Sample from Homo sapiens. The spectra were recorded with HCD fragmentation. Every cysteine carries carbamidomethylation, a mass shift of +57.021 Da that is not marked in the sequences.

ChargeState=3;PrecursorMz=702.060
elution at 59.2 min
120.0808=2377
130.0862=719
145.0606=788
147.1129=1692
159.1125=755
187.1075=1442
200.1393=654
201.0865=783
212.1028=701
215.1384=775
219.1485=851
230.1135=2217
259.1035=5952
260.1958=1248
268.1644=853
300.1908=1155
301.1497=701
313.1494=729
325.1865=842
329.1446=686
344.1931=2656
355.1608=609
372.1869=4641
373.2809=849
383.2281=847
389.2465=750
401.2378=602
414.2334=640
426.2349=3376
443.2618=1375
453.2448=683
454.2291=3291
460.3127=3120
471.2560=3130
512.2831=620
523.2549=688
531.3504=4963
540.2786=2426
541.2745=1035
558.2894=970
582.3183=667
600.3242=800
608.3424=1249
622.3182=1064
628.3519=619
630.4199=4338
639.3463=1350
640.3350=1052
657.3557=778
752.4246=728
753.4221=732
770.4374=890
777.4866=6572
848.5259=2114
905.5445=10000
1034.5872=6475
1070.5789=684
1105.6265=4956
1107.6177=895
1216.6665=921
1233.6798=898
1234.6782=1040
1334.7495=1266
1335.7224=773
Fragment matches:
120.08	immonium F
130.09	y(1)-NH3
145.06	b(2)
147.11	y(1)
159.11	VS-CO internal
187.11	VS internal
201.09	AE internal
212.10	TQ-H2O internal
215.14	LT internal
230.11	TQ internal
259.10	b(3)
260.20	y(2)
300.19	LVS internal
301.15	TQA internal
329.14	QAE internal
344.19	a(4)
355.16	b(4)-NH3
372.19	b(4)
373.28	y(3)
389.25	y(7)++
401.24	SVLT internal
414.23	NLVS internal
443.26	a(5)
453.24	b(5)-H2O
454.23	b(5)-NH3
460.31	y(4)
471.26	b(5)
531.35	y(5)
540.28	b(6)-H2O
558.29	b(6)
608.34	y(12)-H2O++
630.42	y(6)
639.35	b(7)-H2O
640.34	b(7)-NH3
657.36	b(7)
752.42	b(8)-H2O
770.44	b(8)
777.49	y(7)
848.53	y(8)
905.54	y(9)
1034.59	y(10)
1070.58	b(11)
1105.63	y(11)
1216.67	y(12)-NH3
1233.68	y(12)
1234.68	y(12) 13C
First choice: SGNLVSVLTQAEGAFVASLIK
ID confidence: 99%
Elemental formula: C94H158N24O30
Calculated monoisotopic mass: 2103.1576 Da
Cleavages seen: 19 of 20
Order not shown by the fragments: S1-G2